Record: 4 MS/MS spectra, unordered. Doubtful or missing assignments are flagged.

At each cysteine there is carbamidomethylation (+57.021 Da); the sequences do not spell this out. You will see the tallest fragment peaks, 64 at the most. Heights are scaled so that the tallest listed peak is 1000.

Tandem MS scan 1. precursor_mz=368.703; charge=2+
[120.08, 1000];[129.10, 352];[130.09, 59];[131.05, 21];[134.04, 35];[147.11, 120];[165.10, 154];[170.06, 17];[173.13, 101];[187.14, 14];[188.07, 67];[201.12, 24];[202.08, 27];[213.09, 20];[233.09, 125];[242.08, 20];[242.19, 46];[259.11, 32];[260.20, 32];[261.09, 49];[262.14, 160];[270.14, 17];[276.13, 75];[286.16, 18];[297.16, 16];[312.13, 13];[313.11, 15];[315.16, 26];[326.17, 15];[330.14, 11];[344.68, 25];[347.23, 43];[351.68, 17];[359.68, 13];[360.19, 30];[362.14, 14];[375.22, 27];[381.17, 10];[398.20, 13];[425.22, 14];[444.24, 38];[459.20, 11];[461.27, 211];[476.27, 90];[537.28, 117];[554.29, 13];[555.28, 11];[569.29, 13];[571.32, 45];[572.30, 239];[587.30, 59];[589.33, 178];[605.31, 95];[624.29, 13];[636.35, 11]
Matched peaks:
- y1, 147.11
- y2, 260.20
- y3, 347.23
- y4, 461.27
- y6, 589.33
- b3, 276.13
- y1-H2O, 129.10
- y1-NH3, 130.09
- y2-H2O, 242.19
- y4-NH3, 444.24
- y6-H2O, 571.32
- y6-NH3, 572.30
- y6-H2O^2, 286.16
- b5-H2O, 459.20
- parent-NH3^2, 360.19
- int(SL-CO), 173.13
- int(SL), 201.12
- int(NS), 202.08
- int(NSL-H2O), 297.16
- int(NSL), 315.16
- int(AGNS), 330.14
- immonium F, 120.08
Candidate sequences:
- FAGNSLK, 85%
Elemental formula: C33H53N9O10
Bonds covered: 5 of 6
Residues the ladder does not order: A2-G3

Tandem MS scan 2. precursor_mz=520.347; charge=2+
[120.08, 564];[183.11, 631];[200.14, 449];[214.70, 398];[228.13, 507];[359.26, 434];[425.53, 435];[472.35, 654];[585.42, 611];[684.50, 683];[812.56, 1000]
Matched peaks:
- y3, 359.26
- y4, 472.35
- y5, 585.42
- y6, 684.50
- y7, 812.56
- b2, 228.13
- a2, 200.14
Candidate sequences:
- LNQVLLVLK, 95%
Elemental formula: C49H90N12O12
Bonds covered: 5 of 8
Residues the ladder does not order: L1-N2, V7-K9

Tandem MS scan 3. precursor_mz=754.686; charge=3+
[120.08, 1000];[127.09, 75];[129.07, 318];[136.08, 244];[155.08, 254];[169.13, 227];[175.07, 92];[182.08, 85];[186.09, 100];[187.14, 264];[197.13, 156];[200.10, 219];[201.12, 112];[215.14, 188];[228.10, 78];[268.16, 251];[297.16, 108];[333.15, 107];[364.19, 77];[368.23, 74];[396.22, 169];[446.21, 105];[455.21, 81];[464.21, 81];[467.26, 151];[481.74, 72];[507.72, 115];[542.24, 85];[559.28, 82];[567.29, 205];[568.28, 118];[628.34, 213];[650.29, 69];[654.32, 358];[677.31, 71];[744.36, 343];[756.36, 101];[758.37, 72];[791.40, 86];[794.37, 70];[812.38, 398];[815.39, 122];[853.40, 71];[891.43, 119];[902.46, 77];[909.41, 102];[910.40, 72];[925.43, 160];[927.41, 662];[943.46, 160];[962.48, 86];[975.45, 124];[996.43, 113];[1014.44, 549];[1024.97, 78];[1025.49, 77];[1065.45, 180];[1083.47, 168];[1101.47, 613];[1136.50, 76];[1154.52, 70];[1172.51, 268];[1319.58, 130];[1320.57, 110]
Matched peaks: no ion series assigned
Candidate sequences: no reliable match

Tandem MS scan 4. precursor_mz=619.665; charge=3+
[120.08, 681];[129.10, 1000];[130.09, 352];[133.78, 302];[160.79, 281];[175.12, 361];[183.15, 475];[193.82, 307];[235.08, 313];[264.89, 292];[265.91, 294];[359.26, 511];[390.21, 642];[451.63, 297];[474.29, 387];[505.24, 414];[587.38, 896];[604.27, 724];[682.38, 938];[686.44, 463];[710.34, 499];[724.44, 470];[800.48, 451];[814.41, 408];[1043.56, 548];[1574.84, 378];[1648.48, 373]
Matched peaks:
- y3, 359.26
- y4, 474.29
- y5, 587.38
- y6, 686.44
- y7, 800.48
- y9, 1043.56
- b5, 604.27
- b7, 814.41
- y1-H2O, 129.10
- y1-NH3, 130.09
Candidate sequences:
- VKNM[+15.9949]DPLNENVIDVLK, 90%
Elemental formula: C80H137N21O27S
Bonds covered: 7 of 15
Residues the ladder does not order: V1-D5, P6-L7, N8-E9, V14-K16

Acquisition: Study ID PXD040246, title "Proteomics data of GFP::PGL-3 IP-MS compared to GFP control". Sample: Caenorhabditis elegans. Conditions of this sample: material: embryos; treatment: heat stress (26 °C); extract: GFP-Trap immunoprecipitation. enzyme=trypsin. How were the spectra acquired? On Orbitrap Exploris 480, using HCD.